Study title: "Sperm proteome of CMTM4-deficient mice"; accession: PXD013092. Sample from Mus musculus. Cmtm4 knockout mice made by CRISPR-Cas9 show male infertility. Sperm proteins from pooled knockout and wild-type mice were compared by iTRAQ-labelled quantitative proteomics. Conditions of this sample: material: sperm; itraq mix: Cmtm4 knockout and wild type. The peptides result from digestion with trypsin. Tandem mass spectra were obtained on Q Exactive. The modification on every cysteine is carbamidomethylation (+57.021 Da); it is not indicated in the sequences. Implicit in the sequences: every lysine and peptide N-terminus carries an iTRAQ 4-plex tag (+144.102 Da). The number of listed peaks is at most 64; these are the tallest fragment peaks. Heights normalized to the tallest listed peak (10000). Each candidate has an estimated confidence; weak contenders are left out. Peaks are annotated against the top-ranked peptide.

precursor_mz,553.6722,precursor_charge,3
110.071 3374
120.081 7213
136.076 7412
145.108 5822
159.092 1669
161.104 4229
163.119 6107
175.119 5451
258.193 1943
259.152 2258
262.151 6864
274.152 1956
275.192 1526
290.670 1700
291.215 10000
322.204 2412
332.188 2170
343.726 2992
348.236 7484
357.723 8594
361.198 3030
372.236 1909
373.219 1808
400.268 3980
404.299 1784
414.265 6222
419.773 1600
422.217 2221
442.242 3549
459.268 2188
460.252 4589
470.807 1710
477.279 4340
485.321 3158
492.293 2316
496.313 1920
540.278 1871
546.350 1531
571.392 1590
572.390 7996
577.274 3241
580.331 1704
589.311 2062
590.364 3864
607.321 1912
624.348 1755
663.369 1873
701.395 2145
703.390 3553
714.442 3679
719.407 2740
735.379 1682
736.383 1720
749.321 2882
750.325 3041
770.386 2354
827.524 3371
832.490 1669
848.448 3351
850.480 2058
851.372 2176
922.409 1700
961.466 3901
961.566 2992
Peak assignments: whole tag = 145.11, y1+ = 291.22, b3++ = 322.20, y2+ = 348.24, b4++ = 357.72, b5++ = 414.27, y3-H2O+ = 459.27, y3-NH3+ = 460.25, b6++ = 470.81, y3+ = 477.28, b2+ = 546.35, y4+ = 590.36, y5-H2O+ = 701.40, b4+ = 714.44, y5+ = 719.41, b5+ = 827.52, y6+ = 832.49
Candidate: KEPALLELEGK 98%
Modified residues: only the fixed ones; Theoretical neutral mass: 1657.9980 Da; Error: -1.9 ppm; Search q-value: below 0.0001; Protein: Adenylyl cyclase-associated protein 1 (Cap1, P40124); Species: Mus musculus; Neutral mass: 1657.995 Da